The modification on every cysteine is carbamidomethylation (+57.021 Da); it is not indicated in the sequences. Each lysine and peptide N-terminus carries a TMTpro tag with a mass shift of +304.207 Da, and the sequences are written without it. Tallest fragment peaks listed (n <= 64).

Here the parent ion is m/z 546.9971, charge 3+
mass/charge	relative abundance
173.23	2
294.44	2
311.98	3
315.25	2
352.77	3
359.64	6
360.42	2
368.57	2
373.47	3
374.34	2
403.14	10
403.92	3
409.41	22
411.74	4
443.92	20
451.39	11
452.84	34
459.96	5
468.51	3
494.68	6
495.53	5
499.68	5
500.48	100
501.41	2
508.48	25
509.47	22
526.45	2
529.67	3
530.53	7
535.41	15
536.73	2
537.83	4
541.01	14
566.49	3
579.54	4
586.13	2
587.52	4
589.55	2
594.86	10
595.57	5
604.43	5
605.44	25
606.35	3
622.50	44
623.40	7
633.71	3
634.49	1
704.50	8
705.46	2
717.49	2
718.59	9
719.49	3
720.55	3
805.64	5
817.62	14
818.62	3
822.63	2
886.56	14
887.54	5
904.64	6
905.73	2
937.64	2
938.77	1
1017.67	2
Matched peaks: y1 +K (451.39) | y2 +G (508.48) | y3 +N (622.50) | y3^2 (311.98) | y5 +SI (822.63) | y6^2 +L (468.51) | b3 +GNE (605.44) | b4 +V (704.50) | b5 +L (817.62) | b5^2 (409.41) | b6 +S (904.64) | b6^2 (452.84) | b7 +I (1017.67) | b8^2 +N (566.49) | b9^2 +G (594.86) | y3-H2O (604.43) | y4-NH3 (718.59) | b6-H2O (886.56) | b6-H2O^2 (443.92) | b7-H2O^2 (500.48) | parent-H2O^3 (541.01) | b3 isotope (606.35) | y3 isotope (623.40) | b4 isotope (705.46) | y4-NH3 isotope (719.49) | b5 isotope (818.62) | b6 isotope (905.73)
Best hit: GNEVLSINGK
Chance of being right: 99%
Modifications: only the fixed ones
Elemental formula: C59[13C]14H125N15[15N]4O22
Theoretical neutral mass: 1637.9598 Da
Precursor mass error: +5.9 ppm
Share of listed intensity explained: 71%
Bonds covered: 7 of 9
Protein: Pro-interleukin-16 (IL16, Q14005)
Stretches of unproven order: G1-E3

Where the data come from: The sample is from Homo sapiens. The sample: strain: Ramos; material: cells. The protein sample was treated with trypsin for digestion. Tandem mass spectra were obtained by CID. Fragment m/z values are accurate only to about 0.5.